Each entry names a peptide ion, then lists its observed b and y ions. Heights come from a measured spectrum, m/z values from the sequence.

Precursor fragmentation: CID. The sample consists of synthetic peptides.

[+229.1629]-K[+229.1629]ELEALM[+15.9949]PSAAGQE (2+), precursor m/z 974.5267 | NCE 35
(404.178 30) (y4+)
(475.215 30) (y5+)
(562.247 10) (y6+)
(587.428 40) (b1+)
(645.381 410) (b7++)
(659.299 649) (y7+)
(693.907 30) (b8++)
(716.471 60) (b2+)
(737.423 170) (b9++)
(772.942 280) (b10++)
(806.335 90) (y8+)
(808.460 519) (b11++)
(829.555 60) (b3+)
(836.971 120) (b12++)
(901.000 549) (b13++)
(919.419 30) (y9+)
(958.597 170) (b4+)
(990.456 10) (y10+)
(1029.635 190) (b5+)
(1142.719 470) (b6+)
(1289.754 999) (b7+)
(1473.839 40) (b9+)
(1544.876 30) (b10+)
(1672.934 20) (b12+)

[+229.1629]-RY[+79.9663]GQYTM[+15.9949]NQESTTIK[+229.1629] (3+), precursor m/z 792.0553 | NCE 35
(376.276 260) (y1+)
(489.360 220) (y2+)
(539.750 60) (b6++)
(590.407 240) (y3+)
(613.267 40) (b7++)
(629.301 10) (b2+)
(648.837 20) (y9++)
(670.289 110) (b8++)
(686.322 20) (b3+)
(691.455 210) (y4+)
(699.361 20) (y10++)
(734.318 300) (b9++)
(778.487 430) (y5+)
(780.892 999) (y11++)
(798.839 100) (b10++)
(814.381 30) (b4+)
(842.355 70) (b11++)
(844.922 30) (y12++)
(873.432 10) (y13++)
(892.879 10) (b12++)
(907.530 230) (y6+)
(943.403 10) (b13++)
(977.444 70) (b5+)
(999.945 20) (b14++)
(1035.588 60) (y7+)
(1078.492 80) (b6+)
(1149.631 40) (y8+)
(1225.527 10) (b7+)
(1296.667 10) (y9+)
(1339.570 10) (b8+)

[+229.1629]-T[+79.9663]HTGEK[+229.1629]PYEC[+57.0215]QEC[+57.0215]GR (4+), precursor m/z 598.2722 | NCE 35
(175.119 30) (y1+)
(232.140 80) (y2+)
(261.110 70) (y4++)
(274.625 40) (b2++)
(325.149 120) (b3++)
(353.660 20) (b4++)
(392.171 609) (y3+)
(398.209 380) (b6+++)
(405.155 190) (y6++)
(411.184 70) (b1+)
(418.181 140) (b5++)
(430.560 80) (b7+++)
(469.676 130) (y7++)
(484.914 270) (b8+++)
(519.245 130) (y10+++)
(521.214 470) (y4+)
(527.929 719) (b9+++)
(548.243 879) (b2+)
(551.208 210) (y8++)
(562.259 320) (y11+++)
(581.266 999) (y12+++)
(614.949 280) (y13+++)
(623.958 330) (b11+++)
(645.336 90) (b7++)
(649.291 420) (b3+)
(660.635 220) (y14+++)
(666.973 370) (b12+++)
(706.312 200) (b4+)
(720.316 40) (b13+++)
(726.868 80) (b8++)
(739.323 20) (b14+++)
(778.363 270) (y10++)
(791.389 310) (b9++)
(809.303 470) (y6+)
(835.355 60) (b5+)
(842.885 150) (y11++)
(871.395 559) (y12++)
(921.919 150) (y13++)
(935.434 30) (b11++)
(938.345 190) (y7+)
(999.955 10) (b12++)
(1101.409 40) (y8+)
(1198.462 110) (y9+)

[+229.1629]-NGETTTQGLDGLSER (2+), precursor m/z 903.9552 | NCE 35
(344.213 10) (b1+)
(401.235 10) (b2+)
(530.277 70) (b3+)
(561.299 999) (y5+)
(631.325 50) (b4+)
(676.326 180) (y6+)
(703.842 20) (y13++)
(732.373 939) (b5+)
(789.410 40) (y7+)
(833.420 50) (b6+)
(846.432 60) (y8+)
(961.479 80) (b7+)
(974.490 20) (y9+)
(1018.500 80) (b8+)
(1075.538 40) (y10+)
(1131.584 180) (b9+)
(1176.585 40) (y11+)
(1246.611 909) (b10+)
(1277.633 50) (y12+)
(1303.633 20) (b11+)
(1416.717 20) (b12+)
(1463.697 30) (y14+)
(1632.791 40) (b14+)

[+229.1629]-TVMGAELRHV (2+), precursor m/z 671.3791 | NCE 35
(255.145 100) (y2+)
(331.218 120) (b1+)
(391.219 10) (y7++)
(411.246 50) (y3+)
(430.286 140) (b2+)
(456.740 40) (y8++)
(506.274 30) (y9++)
(524.330 659) (y4+)
(544.310 999) (b8++)
(561.327 160) (b3+)
(612.840 729) (b9++)
(618.348 110) (b4+)
(653.373 639) (y5+)
(689.385 100) (b5+)
(724.410 30) (y6+)
(781.432 180) (y7+)
(818.428 829) (b6+)
(912.472 200) (y8+)
(931.512 100) (b7+)
(1011.540 170) (y9+)
(1087.613 120) (b8+)

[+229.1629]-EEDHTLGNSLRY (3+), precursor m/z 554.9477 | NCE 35
(338.182 26) (y2+)
(370.674 589) (b4++)
(411.727 77) (y7++)
(421.198 717) (b5++)
(451.266 51) (y3+)
(462.251 51) (y8++)
(477.740 179) (b6++)
(488.255 333) (b2+)
(506.251 205) (b7++)
(530.780 154) (y9++)
(538.298 102) (y4+)
(563.272 51) (b8++)
(588.294 230) (y10++)
(603.282 333) (b3+)
(606.788 77) (b9++)
(652.341 205) (y5+)
(709.363 999) (y6+)
(740.341 205) (b4+)
(741.381 77) (b11++)
(822.447 589) (y7+)
(923.495 256) (y8+)

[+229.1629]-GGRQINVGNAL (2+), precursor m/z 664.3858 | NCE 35
(287.192 10) (b1+)
(371.232 10) (b5++)
(428.254 150) (b6++)
(473.272 20) (y5+)
(477.788 140) (b7++)
(500.314 40) (b3+)
(506.298 120) (b8++)
(563.320 999) (b9++)
(587.315 20) (y6+)
(598.839 899) (b10++)
(628.373 20) (b4+)
(741.457 60) (b5+)
(828.457 10) (y8+)
(855.500 60) (b6+)
(954.568 60) (b7+)
(1011.590 30) (b8+)
(1041.580 20) (y10+)
(1125.633 30) (b9+)